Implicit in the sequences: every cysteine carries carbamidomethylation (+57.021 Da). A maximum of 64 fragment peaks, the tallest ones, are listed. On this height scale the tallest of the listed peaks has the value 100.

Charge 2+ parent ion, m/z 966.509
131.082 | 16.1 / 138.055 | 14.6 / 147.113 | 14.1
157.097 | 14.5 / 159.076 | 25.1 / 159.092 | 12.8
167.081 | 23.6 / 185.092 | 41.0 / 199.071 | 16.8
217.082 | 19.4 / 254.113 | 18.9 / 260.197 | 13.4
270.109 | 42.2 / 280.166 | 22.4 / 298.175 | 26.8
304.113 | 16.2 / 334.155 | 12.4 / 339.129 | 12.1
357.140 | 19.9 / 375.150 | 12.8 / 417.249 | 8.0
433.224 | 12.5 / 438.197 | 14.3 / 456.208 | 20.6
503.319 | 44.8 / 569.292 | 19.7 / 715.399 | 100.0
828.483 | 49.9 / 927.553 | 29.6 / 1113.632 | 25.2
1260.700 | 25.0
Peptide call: ASESPSIFWVLPDGSVLK (confidence 0.99)
Modifications: none
Bonds covered: 10 of 17
Protein match: Matrix remodeling associated 5 (MXRA5, F6PJV0)
Location: 528-545
Neutral mass: 1931.003 Da
Assigned peaks:
ion	m/z
a2	131.082
y1	147.113
int. SP-CO	157.097
b2	159.076
Imm-W	159.092
int. SP-H2O	167.081
int. SP	185.092
int. SE-H2O	199.071
int. SE	217.082
y2	260.197
b3-H2O	270.109
int. PSI-H2O	280.166
int. PSI	298.175
int. SES	304.113
int. FW	334.155
b4-H2O	357.140
b4	375.150
int. FWV	433.224
int. PDGSV	456.208
y5	503.319
int. PDGSVL	569.292
y7	715.399
y8	828.483
y9	927.553
y10	1113.632
y11	1260.700

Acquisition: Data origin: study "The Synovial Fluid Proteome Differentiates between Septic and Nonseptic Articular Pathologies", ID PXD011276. Biological source: Equus caballus. Sample details: material: synovial fluid; health: osteoarthritis; extract: ProteoMiner low-abundance protein enrichment, on-bead tryptic digest. Digestion of the proteins employed trypsin. The mass spectrometer was Q Exactive.